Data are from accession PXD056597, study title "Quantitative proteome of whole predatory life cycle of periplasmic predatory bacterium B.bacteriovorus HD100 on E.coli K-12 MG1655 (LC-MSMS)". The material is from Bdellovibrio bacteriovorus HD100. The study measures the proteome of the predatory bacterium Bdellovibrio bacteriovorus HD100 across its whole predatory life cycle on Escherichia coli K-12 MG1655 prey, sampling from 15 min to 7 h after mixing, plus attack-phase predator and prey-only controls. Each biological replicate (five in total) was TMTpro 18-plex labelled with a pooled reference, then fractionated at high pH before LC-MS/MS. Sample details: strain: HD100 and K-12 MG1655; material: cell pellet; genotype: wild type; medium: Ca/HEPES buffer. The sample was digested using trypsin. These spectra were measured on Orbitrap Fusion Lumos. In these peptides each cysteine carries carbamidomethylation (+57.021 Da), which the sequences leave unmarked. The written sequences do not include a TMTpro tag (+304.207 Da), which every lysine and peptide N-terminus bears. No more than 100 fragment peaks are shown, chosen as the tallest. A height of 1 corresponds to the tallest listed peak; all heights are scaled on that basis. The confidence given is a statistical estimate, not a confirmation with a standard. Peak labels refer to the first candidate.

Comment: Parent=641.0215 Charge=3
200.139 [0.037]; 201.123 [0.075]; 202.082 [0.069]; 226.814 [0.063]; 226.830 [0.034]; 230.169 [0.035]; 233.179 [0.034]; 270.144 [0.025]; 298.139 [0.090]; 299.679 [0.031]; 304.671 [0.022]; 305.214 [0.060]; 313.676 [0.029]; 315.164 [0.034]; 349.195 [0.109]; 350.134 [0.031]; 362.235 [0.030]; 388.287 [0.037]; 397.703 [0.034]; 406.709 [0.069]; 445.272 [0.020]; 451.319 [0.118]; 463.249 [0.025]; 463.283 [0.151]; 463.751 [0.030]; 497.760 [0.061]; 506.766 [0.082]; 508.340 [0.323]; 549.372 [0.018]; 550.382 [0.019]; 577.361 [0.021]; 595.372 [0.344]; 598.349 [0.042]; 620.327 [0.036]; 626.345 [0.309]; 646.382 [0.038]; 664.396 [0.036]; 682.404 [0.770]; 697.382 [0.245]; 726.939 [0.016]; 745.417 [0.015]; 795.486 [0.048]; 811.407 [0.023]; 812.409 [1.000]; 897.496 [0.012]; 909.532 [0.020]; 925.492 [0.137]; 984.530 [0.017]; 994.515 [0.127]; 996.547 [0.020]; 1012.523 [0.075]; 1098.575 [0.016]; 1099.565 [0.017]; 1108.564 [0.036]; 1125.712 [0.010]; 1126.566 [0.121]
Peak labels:
mz,ion
201.123,int(LS)
202.082,int(SN)
305.214,tag ion
315.164,int(LSN)
350.134,int(YAD)
362.235,b1
445.272,b2-18
451.319,y1
463.283,b2
508.340,y2
577.361,y3-18
595.372,y3
598.349,a3
626.345,b3
664.396,y4-18
682.404,y4
697.382,b4
795.486,y5
812.409,b5
897.496,a6
909.532,y6
925.492,b6
984.530,a7
994.515,b7-18
1012.523,b7
1098.575,a8
1108.564,b8-18
1126.566,b8
Leading candidate: GTYADLSNISSGK, 99%
Formula: C71[13C]14H139N17[15N]4O28; Calculated mass: 1920.0450 Da; Mass error: -1.2 ppm; Share of listed intensity explained: 80%; Protein: Probable cytosol aminopeptidase (pepA, Q6MH10); Residues: 427-439; Neutral mass: 1920.043 Da; Residues the ladder does not order: none